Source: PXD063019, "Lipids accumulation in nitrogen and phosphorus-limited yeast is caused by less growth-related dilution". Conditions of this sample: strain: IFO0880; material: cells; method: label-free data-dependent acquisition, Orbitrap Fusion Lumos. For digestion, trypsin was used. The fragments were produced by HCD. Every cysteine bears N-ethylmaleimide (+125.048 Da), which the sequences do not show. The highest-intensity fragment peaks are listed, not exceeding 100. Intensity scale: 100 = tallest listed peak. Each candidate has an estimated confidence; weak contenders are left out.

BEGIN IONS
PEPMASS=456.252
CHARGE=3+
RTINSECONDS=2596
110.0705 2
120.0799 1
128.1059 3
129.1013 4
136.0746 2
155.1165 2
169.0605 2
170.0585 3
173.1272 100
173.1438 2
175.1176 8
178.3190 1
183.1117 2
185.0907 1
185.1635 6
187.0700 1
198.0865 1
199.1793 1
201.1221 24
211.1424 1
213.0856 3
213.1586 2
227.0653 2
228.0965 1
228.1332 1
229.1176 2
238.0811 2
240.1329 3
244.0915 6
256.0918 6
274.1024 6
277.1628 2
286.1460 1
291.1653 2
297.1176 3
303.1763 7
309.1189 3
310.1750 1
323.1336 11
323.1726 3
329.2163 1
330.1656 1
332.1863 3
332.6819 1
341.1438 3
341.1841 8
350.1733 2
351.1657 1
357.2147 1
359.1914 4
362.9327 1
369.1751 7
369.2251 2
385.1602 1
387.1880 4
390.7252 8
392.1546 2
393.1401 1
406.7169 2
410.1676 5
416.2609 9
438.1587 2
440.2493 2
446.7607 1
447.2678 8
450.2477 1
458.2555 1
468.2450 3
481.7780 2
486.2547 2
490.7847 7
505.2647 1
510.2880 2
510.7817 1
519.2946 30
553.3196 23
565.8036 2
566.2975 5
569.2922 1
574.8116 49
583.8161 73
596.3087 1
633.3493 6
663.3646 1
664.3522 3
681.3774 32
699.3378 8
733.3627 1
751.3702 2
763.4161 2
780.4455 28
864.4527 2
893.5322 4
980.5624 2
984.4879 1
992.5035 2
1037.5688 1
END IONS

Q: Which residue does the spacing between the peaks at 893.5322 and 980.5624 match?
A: gap=87.0302; residue=serine (S); residue mass=87.0320

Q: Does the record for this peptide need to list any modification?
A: Negative.

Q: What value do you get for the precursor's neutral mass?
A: Evaluating 3 × (m/z − 1.00728) gives 1365.734 Da.

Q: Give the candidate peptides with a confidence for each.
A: TVEGSIVQHLQR (0.99)

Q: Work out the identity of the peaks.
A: 173.1272 a2; 583.8161 y10++; 574.8116 y10-H2O++; 681.3774 y5; 519.2946 y9++; 780.4455 y6; 201.1221 b2; 553.3196 y4; 416.2609 y3; 390.7252 y6++; 447.2678 y7++; 175.1176 y1; 369.1751 b4-H2O; 303.1763 y2; 490.7847 y8++; 633.3493 y11++; 256.0918 int EGS-H2O; 274.1024 int EGS; 185.1635 int IV-CO; 387.1880 b4; 359.1914 a4; 893.5322 y7; 664.3522 y5-NH3; 110.0705 imm. H; 980.5624 y8; 763.4161 y6-NH3; 229.1176 int VE; 277.1628 y4++; 169.0605 int EG-H2O; 213.1586 int IV; 481.7780 y8-H2O++; 510.2880 y9-H2O++; 183.1117 b2-H2O; 187.0700 int EG; 330.1656 b3; 332.6819 y5-NH3++; 357.2147 int GSIV; 450.2477 precursor-H2O+++; 228.1332 int VQ; 510.7817 y9-NH3++; 569.2922 b6-H2O

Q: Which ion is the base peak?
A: The peak at m/z 173.1272 comes from a2, that is, the first 2 residues (TV), charge 1+, minus CO.

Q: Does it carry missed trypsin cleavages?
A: The peptide contains none.

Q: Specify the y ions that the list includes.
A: y1, y2, y3, y4, y5, y6, y7, y8, y9, y10 and y11.

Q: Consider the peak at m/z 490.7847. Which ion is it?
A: Peak m/z 490.7847 -> y8++: the last 8 residues (SIVQHLQR), charge 2+.